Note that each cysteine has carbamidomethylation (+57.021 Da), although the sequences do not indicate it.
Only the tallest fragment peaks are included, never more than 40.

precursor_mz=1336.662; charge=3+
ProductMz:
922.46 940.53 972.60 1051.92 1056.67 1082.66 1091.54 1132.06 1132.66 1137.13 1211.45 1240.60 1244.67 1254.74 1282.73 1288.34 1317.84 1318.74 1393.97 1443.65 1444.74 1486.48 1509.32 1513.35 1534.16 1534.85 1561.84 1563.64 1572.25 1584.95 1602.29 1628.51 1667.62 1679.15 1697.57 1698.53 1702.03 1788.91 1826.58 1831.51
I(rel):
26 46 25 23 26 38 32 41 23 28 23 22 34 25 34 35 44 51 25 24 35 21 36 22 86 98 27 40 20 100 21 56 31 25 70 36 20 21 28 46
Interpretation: LSLEGDHSTPPSAYGSVKPYTNFDAER(+0.98)DALNIETAIK
Confidence: 20%
Next best: LSLEGDHSTPPSAYGSVKPYTNFDAERDALN(+0.98)IETAIK, probability 10%; LSLEGDHSTPPSAYGSVKPYTNFDAERDALNIETAIK isolated at M+1, probability 5%; none of these, probability 65%
Observed mass: 4006.964 Da
Identified fragments, taking the likeliest candidate:
b9-H2O or b26³⁺	922.46
b9	940.53
y9	972.60
y19²⁺	1091.54
y31³⁺	1132.06
y11	1244.67
b24²⁺	1282.73
y25²⁺	1393.97
y13	1444.74
y27²⁺	1486.48
y28²⁺	1534.85
b31²⁺	1667.62
y31²⁺	1697.57
b33²⁺	1788.91

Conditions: organism=Rattus norvegicus. The sample: strain: Brown Norway; material: retina. Proteins were digested with trypsin. The mass spectrometer was LTQ Orbitrap Velos. Fragments were measured at unit resolution, so match them within 0.5 m/z.